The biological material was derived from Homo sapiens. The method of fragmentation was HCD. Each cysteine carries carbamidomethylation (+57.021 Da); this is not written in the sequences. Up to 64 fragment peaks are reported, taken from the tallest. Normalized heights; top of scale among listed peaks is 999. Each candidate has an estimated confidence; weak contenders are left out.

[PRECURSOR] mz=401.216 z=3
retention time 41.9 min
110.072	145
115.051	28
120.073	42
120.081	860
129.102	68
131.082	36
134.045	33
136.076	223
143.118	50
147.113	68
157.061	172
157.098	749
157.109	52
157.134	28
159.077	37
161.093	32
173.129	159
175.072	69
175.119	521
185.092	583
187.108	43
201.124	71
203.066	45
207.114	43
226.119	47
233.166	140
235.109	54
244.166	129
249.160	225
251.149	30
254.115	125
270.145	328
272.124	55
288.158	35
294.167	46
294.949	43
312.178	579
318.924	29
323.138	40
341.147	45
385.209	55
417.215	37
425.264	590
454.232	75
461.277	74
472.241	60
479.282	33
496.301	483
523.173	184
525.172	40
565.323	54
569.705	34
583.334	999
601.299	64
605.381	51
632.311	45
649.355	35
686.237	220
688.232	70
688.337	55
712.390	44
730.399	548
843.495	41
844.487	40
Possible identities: {"SPSSLFSALHR": 0.99}
Calculated monoisotopic mass: 1200.6251 Da; Share of listed intensity explained: 78%; Measured neutral mass: 1200.626 Da; Order taken from the database: S1-P2
Peak identities: 110.072 = imm(H); 120.081 = imm(F); 131.082 = int(SA-CO); 157.061 = int(SS-H2O); 157.098 = a2; 157.109 = y1-H2O; 159.077 = int(SA); 173.129 = int(SL-CO); 175.072 = int(SS); 175.119 = y1; 185.092 = b2; 201.124 = int(SL); 207.114 = int(FS-CO); 235.109 = int(FS); 251.149 = int(LH); 254.115 = b3-H2O; 270.145 = int(SSL-H2O); 272.124 = b3; 288.158 = int(SSL); 294.167 = y2-H2O; 312.178 = y2; 341.147 = b4-H2O; 385.209 = int(PSSL); 425.264 = y3; 454.232 = b5-H2O; 472.241 = b5; 496.301 = y4; 565.323 = y5-H2O; 583.334 = y5; 601.299 = b6-H2O; 688.337 = b7-H2O; 712.390 = y6-H2O; 730.399 = y6; 843.495 = y7